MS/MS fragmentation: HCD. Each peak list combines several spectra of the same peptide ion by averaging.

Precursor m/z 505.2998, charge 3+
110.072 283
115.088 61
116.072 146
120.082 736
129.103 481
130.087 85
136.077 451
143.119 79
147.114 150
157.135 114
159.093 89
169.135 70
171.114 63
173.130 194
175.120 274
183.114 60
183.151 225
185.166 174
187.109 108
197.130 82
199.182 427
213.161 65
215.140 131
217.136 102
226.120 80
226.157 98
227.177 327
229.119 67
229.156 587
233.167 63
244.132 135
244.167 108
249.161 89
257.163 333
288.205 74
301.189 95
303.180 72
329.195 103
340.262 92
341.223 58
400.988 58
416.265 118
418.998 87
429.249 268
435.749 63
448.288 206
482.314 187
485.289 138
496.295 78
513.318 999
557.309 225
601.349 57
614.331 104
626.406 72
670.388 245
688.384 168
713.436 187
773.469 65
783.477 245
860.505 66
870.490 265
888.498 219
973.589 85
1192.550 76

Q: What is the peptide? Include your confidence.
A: YARPLSLSLPLQR
Posterior probability: 99%

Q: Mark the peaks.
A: 513.318 y4, 136.077 Y immonium, 257.163 y4(2+), 175.120 y1, 870.490 b8-18, 888.498 b8, 713.436 y6, 688.384 b6, 416.265 y3, 496.295 y4-17, 626.406 y5, 303.180 y2, 860.505 a8, 435.749 b8-18(2+), 601.349 b5

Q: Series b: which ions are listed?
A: b5, b6 and b8.

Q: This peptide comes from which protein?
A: Serine/threonine-protein kinase toxin HipA (hipA, P23874), residues 37 to 49.